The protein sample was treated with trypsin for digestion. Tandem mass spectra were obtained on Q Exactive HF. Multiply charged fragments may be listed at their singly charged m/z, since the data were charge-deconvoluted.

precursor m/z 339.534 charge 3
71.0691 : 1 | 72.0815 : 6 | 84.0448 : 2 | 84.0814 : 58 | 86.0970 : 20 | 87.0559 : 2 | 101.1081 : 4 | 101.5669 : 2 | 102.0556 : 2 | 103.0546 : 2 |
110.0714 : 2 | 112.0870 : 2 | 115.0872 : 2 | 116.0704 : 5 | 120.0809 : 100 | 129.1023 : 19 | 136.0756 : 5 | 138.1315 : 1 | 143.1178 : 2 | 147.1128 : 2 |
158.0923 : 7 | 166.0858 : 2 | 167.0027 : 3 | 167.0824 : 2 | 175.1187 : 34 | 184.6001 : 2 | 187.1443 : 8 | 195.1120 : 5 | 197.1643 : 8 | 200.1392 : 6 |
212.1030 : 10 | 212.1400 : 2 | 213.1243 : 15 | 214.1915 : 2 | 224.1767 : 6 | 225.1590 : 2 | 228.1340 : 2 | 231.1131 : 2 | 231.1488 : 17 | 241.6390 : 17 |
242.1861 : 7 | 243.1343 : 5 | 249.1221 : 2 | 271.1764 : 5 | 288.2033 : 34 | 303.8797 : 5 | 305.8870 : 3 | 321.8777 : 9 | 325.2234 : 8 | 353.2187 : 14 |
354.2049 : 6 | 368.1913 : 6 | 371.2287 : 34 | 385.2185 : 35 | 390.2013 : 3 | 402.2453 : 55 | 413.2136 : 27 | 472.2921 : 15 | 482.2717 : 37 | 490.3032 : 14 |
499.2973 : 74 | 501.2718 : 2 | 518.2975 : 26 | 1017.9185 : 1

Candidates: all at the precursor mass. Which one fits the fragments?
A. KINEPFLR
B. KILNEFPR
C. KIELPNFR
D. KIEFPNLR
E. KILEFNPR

D, peptide KIEFPNLR. For the b and y ions, the match counts are 3 for A, 2 for B, 3 for C, 7 for D and 2 for E.

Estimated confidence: 0.99
Peak labels:
84.0448 → imm(E-H2O)
84.0814 → imm(K-NH3)
86.0970 → imm(L/I)
87.0559 → imm(N)
101.1081 → a(1)
102.0556 → imm(E)
112.0870 → imm(R-NH3)
120.0809 → imm(F)
158.0923 → y(1)-NH3
175.1187 → y(1)
200.1392 → int(NL-CO)
212.1030 → int(PN)
214.1915 → a(2)
224.1767 → b(2)-H2O
225.1590 → b(2)-NH3
228.1340 → int(NL)
241.6390 → y(4)-NH3 2+
242.1861 → b(2)
243.1343 → int(IE)
271.1764 → y(2)-NH3
288.2033 → y(2)
353.2187 → b(3)-H2O
354.2049 → b(3)-NH3
371.2287 → b(3)
385.2185 → y(3)-NH3
390.2013 → int(IEF)
402.2453 → y(3)
482.2717 → y(4)-NH3
490.3032 → a(4)
499.2973 → y(4)
501.2718 → b(4)-NH3
518.2975 → b(4)